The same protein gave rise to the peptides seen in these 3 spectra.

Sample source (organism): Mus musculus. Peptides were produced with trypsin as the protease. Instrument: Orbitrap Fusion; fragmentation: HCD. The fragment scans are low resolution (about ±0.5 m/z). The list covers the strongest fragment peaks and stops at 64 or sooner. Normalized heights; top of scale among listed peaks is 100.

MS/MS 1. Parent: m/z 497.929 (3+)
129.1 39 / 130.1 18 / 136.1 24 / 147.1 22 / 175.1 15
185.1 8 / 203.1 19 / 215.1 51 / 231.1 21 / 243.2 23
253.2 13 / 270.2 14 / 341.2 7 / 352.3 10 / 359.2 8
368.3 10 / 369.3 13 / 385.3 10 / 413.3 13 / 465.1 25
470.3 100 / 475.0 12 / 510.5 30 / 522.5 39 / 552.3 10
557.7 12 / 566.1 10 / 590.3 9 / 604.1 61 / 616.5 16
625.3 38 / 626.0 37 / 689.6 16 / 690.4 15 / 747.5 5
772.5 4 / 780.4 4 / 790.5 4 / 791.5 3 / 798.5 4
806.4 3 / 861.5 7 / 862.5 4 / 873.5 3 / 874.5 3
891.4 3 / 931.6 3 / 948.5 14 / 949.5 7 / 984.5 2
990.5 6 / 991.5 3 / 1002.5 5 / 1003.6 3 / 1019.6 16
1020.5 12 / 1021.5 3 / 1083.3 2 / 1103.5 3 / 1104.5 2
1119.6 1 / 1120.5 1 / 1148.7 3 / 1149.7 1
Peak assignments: {"y1 +K": 147.1, "y3 +VL": 359.2, "y5 +KE": 616.5, "y6 +M": 747.5, "y7 +N": 861.5, "y8 +S": 948.5, "y8²⁺": 475.0, "y9 +A": 1019.6, "y9²⁺": 510.5, "y10 +E": 1148.7, "y11²⁺ +T": 625.3, "b2 +LE": 243.2, "y1-H2O": 129.1, "y3-H2O": 341.2, "y4-H2O": 470.3, "y8-NH3": 931.6, "y9-NH3": 1002.5, "a2": 215.1, "y7 iso1": 862.5, "y8 iso1": 949.5, "y9-NH3 iso1": 1003.6, "y9 iso1": 1020.5, "y10 iso1": 1149.7}
Assignment: LETEASNMKEVLK (99%)

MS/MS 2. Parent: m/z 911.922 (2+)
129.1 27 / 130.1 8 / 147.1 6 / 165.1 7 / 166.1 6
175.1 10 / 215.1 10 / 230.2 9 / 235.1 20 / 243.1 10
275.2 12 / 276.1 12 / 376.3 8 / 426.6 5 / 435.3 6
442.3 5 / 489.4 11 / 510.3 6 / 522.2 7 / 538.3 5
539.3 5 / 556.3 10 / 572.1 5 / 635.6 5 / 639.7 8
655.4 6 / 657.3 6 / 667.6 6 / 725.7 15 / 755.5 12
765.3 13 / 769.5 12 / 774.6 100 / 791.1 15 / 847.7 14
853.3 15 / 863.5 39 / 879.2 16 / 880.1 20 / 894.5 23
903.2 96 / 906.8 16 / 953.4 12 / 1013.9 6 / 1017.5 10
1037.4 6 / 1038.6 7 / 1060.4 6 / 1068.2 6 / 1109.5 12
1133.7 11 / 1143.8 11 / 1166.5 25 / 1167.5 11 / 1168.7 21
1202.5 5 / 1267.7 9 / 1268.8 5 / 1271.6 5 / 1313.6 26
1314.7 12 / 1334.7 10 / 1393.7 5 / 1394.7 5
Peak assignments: {"y1 +R": 175.1, "y3 +PY": 435.3, "y4 +S": 522.2, "y7 +ECV": 853.3, "y9 +QQ": 1109.5, "y10 +G": 1166.5, "y11 +F": 1313.6, "y13²⁺ +PH": 774.6, "b2 +FQ": 276.1, "b4 +PH": 510.3, "b5 +F": 657.3, "b10": 1202.5, "y13-H2O²⁺": 765.3, "b8-NH3": 953.4, "precursor-H2O²⁺": 903.2, "y10 iso1": 1167.5, "y11 iso1": 1314.7}
Assignment: FQPHFGQQECVSPYR (99%)

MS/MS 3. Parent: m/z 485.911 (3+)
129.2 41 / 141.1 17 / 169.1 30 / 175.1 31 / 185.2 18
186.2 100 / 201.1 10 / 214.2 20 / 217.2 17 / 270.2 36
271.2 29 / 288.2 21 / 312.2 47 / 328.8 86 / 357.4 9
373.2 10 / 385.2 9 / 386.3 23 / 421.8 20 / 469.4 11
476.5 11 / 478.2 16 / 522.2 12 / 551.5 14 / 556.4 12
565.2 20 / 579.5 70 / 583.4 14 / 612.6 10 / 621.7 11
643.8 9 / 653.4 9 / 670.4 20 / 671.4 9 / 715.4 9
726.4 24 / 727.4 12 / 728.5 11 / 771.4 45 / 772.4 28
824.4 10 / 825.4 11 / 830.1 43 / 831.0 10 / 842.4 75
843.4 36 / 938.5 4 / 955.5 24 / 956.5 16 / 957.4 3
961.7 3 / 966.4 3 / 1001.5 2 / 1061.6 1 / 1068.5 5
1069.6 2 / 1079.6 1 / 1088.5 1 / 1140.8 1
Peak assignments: {"y1 +R": 175.1, "y2 +H": 312.2, "y4 +ED": 556.4, "y5 +N": 670.4, "y6 +T": 771.4, "y6²⁺": 386.3, "y7 +A": 842.4, "y7²⁺": 421.8, "y8 +I": 955.5, "y8²⁺": 478.2, "y9 +L": 1068.5, "y11²⁺ +SS": 621.7, "b2 +NV": 214.2, "y5-NH3": 653.4, "y7-H2O": 824.4, "y7-NH3": 825.4, "y8-NH3": 938.5, "y8-H2O²⁺": 469.4, "a2": 186.2, "y6 iso1": 772.4, "y7 iso1": 843.4, "y8 iso1": 956.5, "y9 iso1": 1069.6}
Assignment: NVSSLIATNEDHR (99%)

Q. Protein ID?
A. Adenomatous polyposis coli protein (Apc, Q61315).